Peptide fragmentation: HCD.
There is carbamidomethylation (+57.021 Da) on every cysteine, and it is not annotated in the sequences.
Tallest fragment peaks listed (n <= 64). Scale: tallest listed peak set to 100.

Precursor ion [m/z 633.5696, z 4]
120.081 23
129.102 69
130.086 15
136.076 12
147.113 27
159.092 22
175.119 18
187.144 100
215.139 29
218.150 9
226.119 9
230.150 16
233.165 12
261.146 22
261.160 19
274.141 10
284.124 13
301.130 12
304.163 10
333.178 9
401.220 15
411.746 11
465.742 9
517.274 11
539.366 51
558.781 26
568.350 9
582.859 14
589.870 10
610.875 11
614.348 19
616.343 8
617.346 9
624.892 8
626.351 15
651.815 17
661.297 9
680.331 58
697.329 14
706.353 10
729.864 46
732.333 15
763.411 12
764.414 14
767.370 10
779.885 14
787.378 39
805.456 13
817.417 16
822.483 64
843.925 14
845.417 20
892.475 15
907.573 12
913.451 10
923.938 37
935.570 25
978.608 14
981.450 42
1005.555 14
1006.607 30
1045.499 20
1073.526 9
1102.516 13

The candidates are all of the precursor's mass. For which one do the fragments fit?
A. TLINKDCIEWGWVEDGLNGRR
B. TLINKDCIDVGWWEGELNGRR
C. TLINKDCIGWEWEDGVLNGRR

B, which is TLINKDCIDVGWWEGELNGRR.

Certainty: very strong, 99%
Matched peaks: 130.086 = y3^3, 159.092 = immonium W, 175.119 = y1, 187.144 = a2, 215.139 = b2, 401.220 = y7^2, 465.742 = y8^2, 558.781 = y9^2, 651.815 = y10^2, 680.331 = y11^2, 697.329 = y17^3, 729.864 = y12^2, 787.378 = y13^2, 817.417 = a7, 843.925 = y14^2, 845.417 = b7, 913.451 = y8-NH3, 923.938 = y15^2, 981.450 = y16^2, 1045.499 = y17^2, 1073.526 = b9, 1102.516 = y18^2